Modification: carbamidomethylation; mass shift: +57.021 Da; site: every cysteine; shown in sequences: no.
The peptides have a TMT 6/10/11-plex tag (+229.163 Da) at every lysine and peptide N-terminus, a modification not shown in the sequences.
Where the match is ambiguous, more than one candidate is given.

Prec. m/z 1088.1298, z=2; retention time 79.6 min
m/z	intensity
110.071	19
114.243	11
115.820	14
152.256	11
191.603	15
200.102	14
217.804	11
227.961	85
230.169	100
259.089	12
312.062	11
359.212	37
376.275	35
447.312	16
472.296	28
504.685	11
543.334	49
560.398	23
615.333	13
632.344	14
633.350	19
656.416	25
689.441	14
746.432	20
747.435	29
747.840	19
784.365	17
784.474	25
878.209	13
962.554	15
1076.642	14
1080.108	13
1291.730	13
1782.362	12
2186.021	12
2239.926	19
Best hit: ELALQTSQICIELAK - firm, 99%
Modified residues: only the fixed ones; Chemical formula: C90[13C]8H169N21[15N]2O29S; Calculated mass: 2174.2386 Da; Error: +2.9 ppm; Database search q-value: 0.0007; Source protein: ATP-dependent RNA helicase me31b (me31B, P23128); Protein positions: 137-151; Measured neutral mass: 2174.245 Da; Residues the ladder does not order: T6-I9, C10-I11
Fragment matches:
* 376.275 = y1
* 447.312 = y2
* 560.398 = y3
* 689.441 = y4
* 962.554 = y6
* 359.212 = b1
* 472.296 = b2
* 543.334 = b3
* 656.416 = b4
* 784.474 = b5
* 230.169 = whole tag

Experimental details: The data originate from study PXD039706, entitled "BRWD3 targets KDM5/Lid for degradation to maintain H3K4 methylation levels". Species: Drosophila melanogaster. Protease: trypsin. Fragment spectra were generated by HCD and measured on Orbitrap Fusion.